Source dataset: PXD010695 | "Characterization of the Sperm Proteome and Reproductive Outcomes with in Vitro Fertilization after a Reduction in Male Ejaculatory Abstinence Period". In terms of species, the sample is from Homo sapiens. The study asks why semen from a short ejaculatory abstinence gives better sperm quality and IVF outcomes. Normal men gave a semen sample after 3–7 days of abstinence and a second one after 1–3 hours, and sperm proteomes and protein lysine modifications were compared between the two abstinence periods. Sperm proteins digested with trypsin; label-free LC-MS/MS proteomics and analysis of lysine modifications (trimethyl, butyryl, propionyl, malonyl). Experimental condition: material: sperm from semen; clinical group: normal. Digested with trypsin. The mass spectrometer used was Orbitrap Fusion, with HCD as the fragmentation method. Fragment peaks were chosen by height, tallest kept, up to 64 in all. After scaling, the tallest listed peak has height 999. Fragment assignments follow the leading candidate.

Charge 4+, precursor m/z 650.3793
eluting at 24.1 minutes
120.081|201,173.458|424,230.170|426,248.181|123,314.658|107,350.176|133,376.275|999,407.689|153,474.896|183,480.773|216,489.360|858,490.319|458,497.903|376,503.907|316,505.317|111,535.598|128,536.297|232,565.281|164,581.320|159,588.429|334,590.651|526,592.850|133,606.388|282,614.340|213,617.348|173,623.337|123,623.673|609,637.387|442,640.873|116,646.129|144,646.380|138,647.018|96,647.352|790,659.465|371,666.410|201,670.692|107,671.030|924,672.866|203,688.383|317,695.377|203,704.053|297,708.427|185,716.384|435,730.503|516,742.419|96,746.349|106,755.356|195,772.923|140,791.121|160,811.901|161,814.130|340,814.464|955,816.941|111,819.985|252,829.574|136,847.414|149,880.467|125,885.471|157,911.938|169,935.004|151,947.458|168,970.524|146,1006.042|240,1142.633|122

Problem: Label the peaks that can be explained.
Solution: 376.28 y1, 671.03 b11+++, 489.36 y2, 647.35 b10+++, 623.67 b9+++, 590.65 b8+++, 730.50 y5, 230.17 whole tag, 659.47 y4, 588.43 y3, 704.05 b12+++, 819.99 y10++, 1006.04 b11++, 536.30 b7+++, 480.77 b4++, 885.47 b8++, 935.00 b9++, 970.52 b10++, 646.13 p-NH3++++, 646.38 p-NH3++++ 13C, 829.57 y6

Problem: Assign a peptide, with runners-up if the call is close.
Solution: (+229.16)-K(+229.16)EEDC(+57.02)K(+229.16)EYVAAVLK(+229.16), 99%

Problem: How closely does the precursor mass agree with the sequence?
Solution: -1.1 ppm, based on a calculated m/z of 650.3800.

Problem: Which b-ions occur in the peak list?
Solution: b4, b7, b8, b9, b10, b11 and b12.